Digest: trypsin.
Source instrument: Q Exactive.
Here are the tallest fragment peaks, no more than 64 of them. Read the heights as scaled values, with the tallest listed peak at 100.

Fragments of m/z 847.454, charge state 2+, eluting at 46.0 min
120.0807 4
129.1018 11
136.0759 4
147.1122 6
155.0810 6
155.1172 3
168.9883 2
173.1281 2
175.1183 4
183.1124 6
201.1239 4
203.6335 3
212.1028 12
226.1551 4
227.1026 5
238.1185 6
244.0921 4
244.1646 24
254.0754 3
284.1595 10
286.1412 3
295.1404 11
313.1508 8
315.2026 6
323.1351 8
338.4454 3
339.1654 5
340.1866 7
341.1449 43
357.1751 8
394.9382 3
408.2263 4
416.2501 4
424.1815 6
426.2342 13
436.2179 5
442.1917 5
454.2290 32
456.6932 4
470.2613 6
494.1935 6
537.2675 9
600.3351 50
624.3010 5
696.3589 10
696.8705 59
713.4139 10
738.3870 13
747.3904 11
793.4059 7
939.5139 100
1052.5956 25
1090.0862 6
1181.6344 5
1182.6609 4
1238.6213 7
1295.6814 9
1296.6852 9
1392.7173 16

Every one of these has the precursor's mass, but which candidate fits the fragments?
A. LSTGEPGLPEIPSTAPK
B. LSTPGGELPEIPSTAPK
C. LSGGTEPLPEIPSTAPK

Choice B, LSTPGGELPEIPSTAPK. Count the b and y ions that match: 13 for A, 15 for B and 11 for C.

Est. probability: 0.99
Fragment assignments:
129.1018  y1-H2O
147.1122  y1
155.0810  internal PG
173.1281  a2
183.1124  b2-H2O
201.1239  b2
212.1028  internal PGG
226.1551  y2-H2O
227.1026  internal PE
244.0921  internal GGE
244.1646  y2
284.1595  b3-H2O
286.1412  internal STP
313.1508  internal TPGG
315.2026  y3
340.1866  internal ELP
341.1449  internal PGGE
357.1751  internal GGEL
416.2501  y4
454.2290  internal PGGEL
470.2613  y9++
600.3351  y6
624.3010  b7-H2O
696.8705  y14++
713.4139  y7
738.3870  y15-H2O++
747.3904  y15++
939.5139  y9
1052.5956  y10
1181.6344  y11
1295.6814  y13
1296.6852  y13 iso1
1392.7173  y14